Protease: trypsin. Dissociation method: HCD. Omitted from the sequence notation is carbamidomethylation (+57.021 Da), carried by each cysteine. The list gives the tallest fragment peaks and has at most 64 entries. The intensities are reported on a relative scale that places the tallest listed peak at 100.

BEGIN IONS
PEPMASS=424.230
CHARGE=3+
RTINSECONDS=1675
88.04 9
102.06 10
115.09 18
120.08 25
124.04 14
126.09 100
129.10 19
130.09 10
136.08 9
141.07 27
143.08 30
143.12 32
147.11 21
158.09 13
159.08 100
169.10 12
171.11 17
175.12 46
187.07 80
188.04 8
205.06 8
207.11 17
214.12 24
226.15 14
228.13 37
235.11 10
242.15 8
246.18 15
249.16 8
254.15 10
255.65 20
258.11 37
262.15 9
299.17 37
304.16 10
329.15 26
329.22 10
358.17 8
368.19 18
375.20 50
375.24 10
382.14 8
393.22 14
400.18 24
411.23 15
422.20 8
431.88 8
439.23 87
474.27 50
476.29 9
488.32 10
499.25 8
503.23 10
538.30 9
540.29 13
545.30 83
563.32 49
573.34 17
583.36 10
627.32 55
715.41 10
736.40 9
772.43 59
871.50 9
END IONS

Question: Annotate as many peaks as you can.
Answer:
* 175.12 = y1
* 304.16 = y2
* 375.20 = y3
* 474.27 = y4
* 545.30 = y5
* 715.41 = y6
* 772.43 = y7
* 871.50 = y8
* 187.07 = b2
* 258.11 = b3
* 329.15 = b4
* 400.18 = b5
* 499.25 = b6
* 158.09 = y1-NH3
* 358.17 = y3-NH3
* 88.04 = a1
* 159.08 = a2
* 214.12 = internal-AAA
* 228.13 = internal-AVG
* 242.15 = internal-AAV
* 299.17 = internal-GK[Acetyl]A
* 102.06 = imm E
* 126.09 = imm K(ac)-NH3
* 143.12 = imm K(ac)

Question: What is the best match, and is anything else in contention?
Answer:
1. DAAAAVGK[Acetyl]AVAER, 0.90